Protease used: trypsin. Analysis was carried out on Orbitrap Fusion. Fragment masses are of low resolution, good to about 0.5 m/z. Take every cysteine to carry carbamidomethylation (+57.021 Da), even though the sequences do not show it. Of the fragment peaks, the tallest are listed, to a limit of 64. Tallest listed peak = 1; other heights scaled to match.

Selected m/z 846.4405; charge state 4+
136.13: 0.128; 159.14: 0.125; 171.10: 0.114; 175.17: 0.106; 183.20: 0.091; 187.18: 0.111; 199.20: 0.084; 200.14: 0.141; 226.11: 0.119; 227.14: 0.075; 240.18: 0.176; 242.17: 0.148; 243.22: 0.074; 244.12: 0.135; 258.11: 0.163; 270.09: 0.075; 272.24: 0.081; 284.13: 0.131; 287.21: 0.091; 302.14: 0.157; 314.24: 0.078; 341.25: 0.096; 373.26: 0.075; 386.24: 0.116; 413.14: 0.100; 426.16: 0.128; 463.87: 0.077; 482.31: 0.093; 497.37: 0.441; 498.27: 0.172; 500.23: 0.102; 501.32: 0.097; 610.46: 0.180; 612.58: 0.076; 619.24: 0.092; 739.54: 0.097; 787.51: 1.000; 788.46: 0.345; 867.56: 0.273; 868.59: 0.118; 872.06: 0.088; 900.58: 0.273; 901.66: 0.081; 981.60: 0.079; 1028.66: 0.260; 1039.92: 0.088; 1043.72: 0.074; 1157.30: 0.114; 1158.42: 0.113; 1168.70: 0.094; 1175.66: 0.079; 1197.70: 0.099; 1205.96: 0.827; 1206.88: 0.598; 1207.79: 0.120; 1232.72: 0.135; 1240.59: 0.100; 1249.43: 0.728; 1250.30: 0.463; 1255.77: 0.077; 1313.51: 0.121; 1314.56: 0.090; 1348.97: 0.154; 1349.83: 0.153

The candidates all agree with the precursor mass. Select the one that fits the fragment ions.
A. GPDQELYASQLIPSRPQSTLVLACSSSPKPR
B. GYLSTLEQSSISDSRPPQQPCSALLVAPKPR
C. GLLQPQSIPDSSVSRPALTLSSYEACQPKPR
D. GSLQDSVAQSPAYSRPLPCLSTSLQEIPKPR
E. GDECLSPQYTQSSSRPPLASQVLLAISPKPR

D (GSLQDSVAQSPAYSRPLPCLSTSLQEIPKPR). Count of matched b and y ions: 11 for A, 5 for B, 8 for C, 21 for D and 7 for E.

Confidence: high, 99%
Annotation:
- y1 +R, 175.17
- y2 +P, 272.24
- y4 +PK, 497.37
- y5 +I, 610.46
- y6 +E, 739.54
- y7 +Q, 867.56
- y10 +TSL, 1168.70
- y11 +S, 1255.77
- y18++, 1039.92
- y20++ +AY, 1157.30
- y21++ +P, 1205.96
- y22++ +S, 1249.43
- y23++ +Q, 1313.51
- y24++ +A, 1348.97
- b3 +GSL, 258.11
- b4 +Q, 386.24
- b3-H2O, 240.18
- Y immonium, 136.13
- y4 isotope, 498.27
- y7 isotope, 868.59